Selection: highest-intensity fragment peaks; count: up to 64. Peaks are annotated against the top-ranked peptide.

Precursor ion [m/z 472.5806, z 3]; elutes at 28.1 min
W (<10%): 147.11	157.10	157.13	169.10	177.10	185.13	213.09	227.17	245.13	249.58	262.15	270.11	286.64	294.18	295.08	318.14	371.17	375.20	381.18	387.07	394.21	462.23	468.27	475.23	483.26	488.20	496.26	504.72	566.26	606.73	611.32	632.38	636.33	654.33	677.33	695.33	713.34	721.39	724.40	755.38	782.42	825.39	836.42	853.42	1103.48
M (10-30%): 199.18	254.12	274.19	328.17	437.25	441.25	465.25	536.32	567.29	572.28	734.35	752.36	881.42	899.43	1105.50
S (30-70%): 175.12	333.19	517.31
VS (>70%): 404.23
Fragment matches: 157.13 internal LA-CO | 169.10 internal PA | 175.12 y1 | 185.13 internal LA | 213.09 internal PD | 245.13 y2-NH3 | 262.15 y2 | 270.11 internal PDG | 333.19 y3 | 381.18 internal PAPD | 394.21 b4-H2O | 404.23 y4 | 465.25 b5-H2O | 483.26 b5 | 517.31 y5 | 677.33 b7-H2O | 695.33 b7 | 721.39 y7 | 734.35 b8-H2O | 752.36 b8 | 836.42 y8 | 881.42 b9-H2O | 899.43 b9
Peptide call: EGKPAPDGFLAASR
Estimated probability: 0.99
Modifications: none
Precursor error: -0.4 ppm
Explained intensity: 54%
Bonds covered: 9 of 13

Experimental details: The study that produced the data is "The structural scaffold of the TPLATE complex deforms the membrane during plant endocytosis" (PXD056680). Organism(s): Arabidopsis thaliana. The digesting enzyme was trypsin. Ions fragmented via HCD.